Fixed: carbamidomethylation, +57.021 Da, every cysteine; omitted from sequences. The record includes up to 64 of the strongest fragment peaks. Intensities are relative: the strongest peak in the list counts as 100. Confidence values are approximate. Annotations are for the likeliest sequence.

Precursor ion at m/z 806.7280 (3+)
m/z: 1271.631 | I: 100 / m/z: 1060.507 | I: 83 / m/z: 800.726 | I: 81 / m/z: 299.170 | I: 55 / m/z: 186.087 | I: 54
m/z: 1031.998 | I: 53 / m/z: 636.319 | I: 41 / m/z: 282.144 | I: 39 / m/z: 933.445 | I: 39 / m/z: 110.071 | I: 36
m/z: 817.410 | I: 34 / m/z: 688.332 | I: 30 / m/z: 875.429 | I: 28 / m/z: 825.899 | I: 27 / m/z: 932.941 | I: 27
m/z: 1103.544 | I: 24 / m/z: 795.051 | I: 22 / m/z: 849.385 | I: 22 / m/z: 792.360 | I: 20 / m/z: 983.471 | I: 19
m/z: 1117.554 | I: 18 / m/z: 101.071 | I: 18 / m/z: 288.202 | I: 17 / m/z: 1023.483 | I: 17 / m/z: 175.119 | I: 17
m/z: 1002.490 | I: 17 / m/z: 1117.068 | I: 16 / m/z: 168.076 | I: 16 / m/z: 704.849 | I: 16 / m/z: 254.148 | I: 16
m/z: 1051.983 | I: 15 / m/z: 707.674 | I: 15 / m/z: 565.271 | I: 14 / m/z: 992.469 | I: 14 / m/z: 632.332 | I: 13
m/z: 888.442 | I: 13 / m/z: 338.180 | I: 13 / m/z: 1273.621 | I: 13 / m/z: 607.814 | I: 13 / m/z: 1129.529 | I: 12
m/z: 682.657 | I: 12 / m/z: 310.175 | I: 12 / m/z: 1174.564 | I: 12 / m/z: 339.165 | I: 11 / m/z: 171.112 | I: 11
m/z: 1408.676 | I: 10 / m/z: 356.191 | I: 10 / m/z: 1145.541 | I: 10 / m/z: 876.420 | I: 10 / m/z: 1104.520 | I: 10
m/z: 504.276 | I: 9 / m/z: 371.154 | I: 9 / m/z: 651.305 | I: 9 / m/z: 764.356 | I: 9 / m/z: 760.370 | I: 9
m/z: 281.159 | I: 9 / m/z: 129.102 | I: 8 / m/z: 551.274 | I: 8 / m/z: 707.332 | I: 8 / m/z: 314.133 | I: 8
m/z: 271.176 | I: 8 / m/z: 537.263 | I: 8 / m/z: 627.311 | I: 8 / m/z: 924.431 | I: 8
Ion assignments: [(101.071, "a1"), (110.071, "imm. H"), (168.076, "b2-18"), (171.112, "int. GL"), (175.119, "y1"), (186.087, "b2"), (271.176, "a3"), (281.159, "b3-18"), (282.144, "b3-17"), (288.202, "y2"), (299.170, "b3"), (314.133, "int. PTD"), (338.180, "b4-18"), (339.165, "b4-17"), (356.191, "b4"), (371.154, "int. GPTD"), (504.276, "y4"), (537.263, "b6-17"), (565.271, "b11-18^2"), (627.311, "y12-18^2"), (632.332, "y5"), (636.319, "y12^2"), (651.305, "b7-18"), (704.849, "y13^2"), (760.370, "y14-17^2"), (800.726, "parent-18^3"), (817.410, "y7"), (825.899, "y15^2"), (875.429, "y16^2"), (888.442, "y8"), (924.431, "y17-17^2"), (932.941, "y17^2"), (933.445, "y17^2 isotope"), (983.471, "y18^2"), (992.469, "b10-18"), (1002.490, "y9"), (1023.483, "y19-17^2"), (1031.998, "y19^2"), (1051.983, "y20-17^2"), (1060.507, "y20^2"), (1103.544, "y10"), (1129.529, "b11-18"), (1145.541, "y22^2"), (1174.564, "y11"), (1271.631, "y12"), (1408.676, "y13")]
Match: QGLGPTDVNQHPATNAGQQSEIR (firm, 99%)
Modified residues: none | Calculated monoisotopic mass: 2417.1684 Da | Mass error: -2.6 ppm | Explained intensity: 81% | Backbone bonds with an ion: 19 of 22 | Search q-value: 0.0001 | Protein match: Eukaryotic translation initiation factor 4 gamma 2 (AXG93_2145s1300, A0A176VZX5) | Protein positions: 133-155 | Taxon: Marchantia polymorpha | Precursor neutral mass: 2417.162 Da

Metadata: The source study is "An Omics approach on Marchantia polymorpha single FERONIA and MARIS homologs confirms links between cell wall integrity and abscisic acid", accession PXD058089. The sample comes from Marchantia polymorpha. Proteolytic enzyme: trypsin. Peptides were fragmented with HCD and the spectra were recorded on Q Exactive Plus.